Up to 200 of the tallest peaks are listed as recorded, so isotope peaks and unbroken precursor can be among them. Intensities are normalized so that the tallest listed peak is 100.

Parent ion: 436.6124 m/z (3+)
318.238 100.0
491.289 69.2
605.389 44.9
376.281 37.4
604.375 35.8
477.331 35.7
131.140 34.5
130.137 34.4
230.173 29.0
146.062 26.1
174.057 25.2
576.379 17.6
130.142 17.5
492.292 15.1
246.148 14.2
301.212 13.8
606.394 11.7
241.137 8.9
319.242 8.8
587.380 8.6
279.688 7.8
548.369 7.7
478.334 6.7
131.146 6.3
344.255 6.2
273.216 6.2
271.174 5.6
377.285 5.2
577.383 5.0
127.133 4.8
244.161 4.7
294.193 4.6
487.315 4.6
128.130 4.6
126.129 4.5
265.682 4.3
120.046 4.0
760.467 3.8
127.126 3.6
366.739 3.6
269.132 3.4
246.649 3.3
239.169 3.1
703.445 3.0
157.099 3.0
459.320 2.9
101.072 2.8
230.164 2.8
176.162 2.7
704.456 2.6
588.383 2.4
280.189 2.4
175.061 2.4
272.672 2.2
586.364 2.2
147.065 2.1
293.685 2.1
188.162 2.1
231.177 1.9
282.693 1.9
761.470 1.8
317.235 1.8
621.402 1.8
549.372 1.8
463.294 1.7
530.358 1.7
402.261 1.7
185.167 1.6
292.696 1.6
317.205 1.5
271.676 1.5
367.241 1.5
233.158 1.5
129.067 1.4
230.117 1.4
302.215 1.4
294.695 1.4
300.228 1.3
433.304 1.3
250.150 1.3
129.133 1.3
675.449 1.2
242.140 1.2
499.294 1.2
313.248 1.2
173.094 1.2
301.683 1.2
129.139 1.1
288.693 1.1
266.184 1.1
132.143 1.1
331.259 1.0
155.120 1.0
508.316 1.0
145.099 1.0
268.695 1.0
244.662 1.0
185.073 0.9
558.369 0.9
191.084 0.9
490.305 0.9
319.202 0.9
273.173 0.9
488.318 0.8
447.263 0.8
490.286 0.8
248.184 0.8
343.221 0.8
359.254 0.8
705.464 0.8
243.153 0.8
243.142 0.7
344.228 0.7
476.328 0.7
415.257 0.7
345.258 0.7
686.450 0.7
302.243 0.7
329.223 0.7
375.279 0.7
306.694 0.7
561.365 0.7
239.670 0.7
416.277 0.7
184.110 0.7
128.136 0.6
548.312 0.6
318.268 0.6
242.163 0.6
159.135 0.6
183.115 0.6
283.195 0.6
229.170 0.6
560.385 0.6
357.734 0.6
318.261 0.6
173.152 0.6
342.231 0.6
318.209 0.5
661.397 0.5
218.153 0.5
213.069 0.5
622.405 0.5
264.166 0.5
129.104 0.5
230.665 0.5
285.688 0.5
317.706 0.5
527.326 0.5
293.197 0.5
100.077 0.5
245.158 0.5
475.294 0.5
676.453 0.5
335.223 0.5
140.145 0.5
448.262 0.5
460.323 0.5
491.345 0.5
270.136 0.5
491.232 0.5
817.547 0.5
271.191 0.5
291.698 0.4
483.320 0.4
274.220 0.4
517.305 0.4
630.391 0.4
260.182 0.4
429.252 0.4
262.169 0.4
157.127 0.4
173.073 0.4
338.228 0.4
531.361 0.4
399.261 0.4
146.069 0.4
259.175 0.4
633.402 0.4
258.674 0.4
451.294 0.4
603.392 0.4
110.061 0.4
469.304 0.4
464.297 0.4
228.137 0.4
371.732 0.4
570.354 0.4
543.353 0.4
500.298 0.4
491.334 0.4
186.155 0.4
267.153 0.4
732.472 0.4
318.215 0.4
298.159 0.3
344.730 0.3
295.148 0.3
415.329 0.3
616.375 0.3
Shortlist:
- [TMT6plex]-AW[Trp->Kynurenin]LVGATK[TMT6plex] | 90%
Modifications: a TMT 6/10/11-plex tag on the N-terminus, oxidation to kynurenine on W2 and a TMT 6/10/11-plex tag on K8 | Molecular formula: C55[13C]8H104N12[15N]2O15 | Monoisotopic mass: 1306.8015 Da | Error: +10.6 ppm | Backbone bonds with an ion: 7 of 7 | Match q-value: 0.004 | Protein match: Pyridoxamine 5'-phosphate oxidase-related FMN-binding (Dhaf_0013, B8FXX7) | Residues: 63-70 | Taxon: Desulfitobacterium hafniense | Observed mass: 1306.815 Da | Residues whose order the peaks leave open: none
Labelled peaks: b2 = 491.289; y4 = 605.389; y1 = 376.281; b3 = 604.375; y2 = 477.331; reporter ion = 131.140; reporter ion = 130.137; cleaved tag = 230.173; a3 = 576.379; reporter ion = 130.142; b2 13C = 492.292; b1 = 301.212; y4 13C = 606.394; y4-18 = 587.380; y3 = 548.369; y2 13C = 478.334; reporter ion = 131.146; a1 = 273.216; y1 13C = 377.285; a3 13C = 577.383; reporter ion = 127.133; y4-18^2 = 294.193; reporter ion = 128.130; reporter ion = 126.129; y3-18^2 = 265.682; b5 = 760.467; reporter ion = 127.126; y2^2 = 239.169; b4 = 703.445; int VG = 157.099; y2-18 = 459.320; int GA-28 = 101.072; y2-18^2 = 230.164; y5 = 704.456; y4-18 13C = 588.383; b3-18 = 586.364; cleaved tag 13C = 231.177; b5 13C = 761.470; y3 13C = 549.372; a2 = 463.294; y3-18 = 530.358; int GA = 129.067; int GAT = 230.117; b1 13C = 302.215; y4-18^2 13C = 294.695; reporter ion = 129.133; a4 = 675.449; int AT = 173.094; reporter ion = 129.139; y3-18^2 13C = 266.184; reporter ion 13C = 132.143; int AT-28 = 145.099; y1-17 = 359.254; y5 13C = 705.464; y5-18 = 686.450; y2^2 13C = 239.670; reporter ion = 128.136; int VG-28 = 129.104; y2-18^2 13C = 230.665; a4 13C = 676.453; y2-18 13C = 460.323; y6 = 817.547; a1 13C = 274.220; y3-18 13C = 531.361; a2 13C = 464.297; int VGA = 228.137; a5 = 732.472

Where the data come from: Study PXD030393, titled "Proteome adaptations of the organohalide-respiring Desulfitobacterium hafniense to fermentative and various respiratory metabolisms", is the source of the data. Sample origin: Desulfitobacterium hafniense DCB-2. Recorded for this sample: strain: DCB-2; material: cells; extract: OFF-Gel peptide fraction; fraction: 12. Digestion was done with trypsin. Data were collected with HCD fragmentation on Orbitrap Fusion Lumos.